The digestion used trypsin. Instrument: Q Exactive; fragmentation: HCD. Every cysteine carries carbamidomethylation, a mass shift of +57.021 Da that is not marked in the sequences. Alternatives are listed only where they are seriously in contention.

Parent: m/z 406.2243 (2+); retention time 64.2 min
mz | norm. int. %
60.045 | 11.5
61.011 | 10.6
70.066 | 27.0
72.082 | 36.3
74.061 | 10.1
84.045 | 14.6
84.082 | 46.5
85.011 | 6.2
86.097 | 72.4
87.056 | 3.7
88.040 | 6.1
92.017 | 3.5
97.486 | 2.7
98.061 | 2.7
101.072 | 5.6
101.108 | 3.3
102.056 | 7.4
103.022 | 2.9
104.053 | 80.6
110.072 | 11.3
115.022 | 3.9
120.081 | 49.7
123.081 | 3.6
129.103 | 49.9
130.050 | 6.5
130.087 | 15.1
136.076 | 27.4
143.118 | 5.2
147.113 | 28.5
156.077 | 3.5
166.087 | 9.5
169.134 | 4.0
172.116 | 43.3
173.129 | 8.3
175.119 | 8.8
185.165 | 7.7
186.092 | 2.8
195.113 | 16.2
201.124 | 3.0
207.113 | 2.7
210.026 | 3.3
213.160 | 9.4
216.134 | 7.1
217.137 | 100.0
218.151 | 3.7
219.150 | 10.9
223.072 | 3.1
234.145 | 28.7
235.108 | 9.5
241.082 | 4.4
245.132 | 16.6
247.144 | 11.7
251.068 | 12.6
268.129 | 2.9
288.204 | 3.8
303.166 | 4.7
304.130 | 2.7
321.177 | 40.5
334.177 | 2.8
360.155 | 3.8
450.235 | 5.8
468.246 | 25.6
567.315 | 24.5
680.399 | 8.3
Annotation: y1 = 147.113, y2 = 234.145, y3 = 321.177, y4 = 468.246, y5 = 567.315, y6 = 680.399, b2 = 245.132, y1-H2O = 129.103, y1-NH3 = 130.087, y2-H2O = 216.134, y3-H2O = 303.166, y4-H2O = 450.235, a2 = 217.137, internal LV-CO = 185.165, internal FS-CO = 207.113, internal LV = 213.160, internal VF-CO = 219.150, internal FS = 235.108, internal VF = 247.144, internal VFS = 334.177, immonium S = 60.045, immonium V = 72.082, immonium K-NH3 = 84.082, immonium L/I = 86.097, immonium K = 101.108, immonium M = 104.053, immonium F = 120.081
Sequences that fit:
* MLVFSSK (very likely, 90%)
* MLVSFSK (long shot, 5%)
More than one sequence is compatible with the scan.
Formula: C37H62N8O10S | Mass error: +3.8 ppm | Intensity explained: 70% | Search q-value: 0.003 | Measured neutral mass: 810.434 Da